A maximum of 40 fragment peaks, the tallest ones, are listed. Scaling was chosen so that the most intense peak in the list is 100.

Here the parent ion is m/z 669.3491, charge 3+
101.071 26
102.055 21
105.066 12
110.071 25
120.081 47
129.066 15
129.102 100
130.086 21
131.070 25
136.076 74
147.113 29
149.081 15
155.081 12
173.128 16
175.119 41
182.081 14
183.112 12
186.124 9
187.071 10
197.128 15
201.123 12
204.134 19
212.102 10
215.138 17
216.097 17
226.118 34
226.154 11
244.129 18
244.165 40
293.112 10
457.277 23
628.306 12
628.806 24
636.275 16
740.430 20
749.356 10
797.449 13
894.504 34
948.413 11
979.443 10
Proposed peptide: AATLPNTEGEQPGPSVGPVGK
Probability correct: 90%
Theoretical neutral mass: 2005.0116 Da
Precursor error: +6.9 ppm
Intensity explained: 41%
Cleavages seen: 7 of 20
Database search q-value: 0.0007
Protein: Nitric oxide synthase-interacting protein (Nosip, Q9D6T0)
Organism: Mus musculus
Neutral mass: 2005.025 Da
Order not shown by the fragments: A1-T3, L4-Q11, P14-V16, G17-V19
Ions assigned:
y1-H2O: 129.10
y10: 894.50
b3-H2O: 226.12
y1: 147.11
imm(Q): 101.07
y5: 457.28
imm(E): 102.06
y1-NH3: 130.09
y8: 740.43
y2: 204.13
b3: 244.13
y9: 797.45
y2-H2O: 186.12

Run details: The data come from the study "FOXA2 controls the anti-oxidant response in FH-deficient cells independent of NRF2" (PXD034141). The sample under study is from Mus musculus. Sample details: strain: Fh1-/- clone 1 cell line; material: cells; genotype: Fh1 knockout; time: 48 hours culture; extract: RIME immunoprecipitation, on-bead tryptic digest. Proteins were digested with trypsin. Which instrument and fragmentation? Q Exactive HF and HCD.